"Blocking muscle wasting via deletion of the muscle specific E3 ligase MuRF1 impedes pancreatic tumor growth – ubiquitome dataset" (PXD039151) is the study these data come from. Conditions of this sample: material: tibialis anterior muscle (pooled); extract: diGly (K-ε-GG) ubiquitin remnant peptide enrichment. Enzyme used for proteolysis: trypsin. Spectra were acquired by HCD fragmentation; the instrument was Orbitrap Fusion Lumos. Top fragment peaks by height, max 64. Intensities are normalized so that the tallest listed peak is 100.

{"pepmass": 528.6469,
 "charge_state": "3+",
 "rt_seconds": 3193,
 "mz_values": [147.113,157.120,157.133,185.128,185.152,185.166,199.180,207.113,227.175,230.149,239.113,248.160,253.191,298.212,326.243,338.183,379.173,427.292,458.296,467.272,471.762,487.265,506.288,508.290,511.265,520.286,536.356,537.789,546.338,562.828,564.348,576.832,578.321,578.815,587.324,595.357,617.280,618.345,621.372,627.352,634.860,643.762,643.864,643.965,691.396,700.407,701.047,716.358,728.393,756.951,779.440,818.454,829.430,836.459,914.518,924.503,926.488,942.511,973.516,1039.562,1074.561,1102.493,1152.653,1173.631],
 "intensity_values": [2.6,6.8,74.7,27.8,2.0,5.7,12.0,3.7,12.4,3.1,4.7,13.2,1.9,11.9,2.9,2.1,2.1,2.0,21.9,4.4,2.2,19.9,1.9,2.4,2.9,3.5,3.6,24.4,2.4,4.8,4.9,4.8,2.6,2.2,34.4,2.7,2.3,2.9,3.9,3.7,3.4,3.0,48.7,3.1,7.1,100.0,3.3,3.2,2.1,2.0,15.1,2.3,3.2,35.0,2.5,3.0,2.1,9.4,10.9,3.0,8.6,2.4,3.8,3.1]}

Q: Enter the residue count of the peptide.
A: 15 residues.

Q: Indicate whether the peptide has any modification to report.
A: Modifications to report: none.

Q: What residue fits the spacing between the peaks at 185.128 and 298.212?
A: A difference of 113.084 is observed; it matches leucine or isoleucine (L/I), residue mass 113.084.

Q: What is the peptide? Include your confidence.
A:
  AILLVTHGPSHPITK	0.99

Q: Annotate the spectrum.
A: y13^2 = 700.41, a2 = 157.13, y12^2 = 643.86, y8 = 836.46, y11^2 = 587.32, b2 = 185.13, y10^2 = 537.79, y4 = 458.30, y9^2 = 487.27, y7 = 779.44, y2 = 248.16, int. IL = 227.18, int. IL-28 = 199.18, b3 = 298.21, y9 = 973.52, y10 = 1074.56, y13-18^2 = 691.40, int. TH = 239.11, y13^3 = 467.27, y12-18^2 = 634.86, y11 = 1173.63, y2-18 = 230.15, int. LLV = 326.24, y5 = 595.36, y5-17 = 578.32, y1 = 147.11, y8-18 = 818.45, y11-17^2 = 578.82, int. VTH = 338.18, int. HGPS = 379.17, y14^2 = 756.95, int. LLVT = 427.29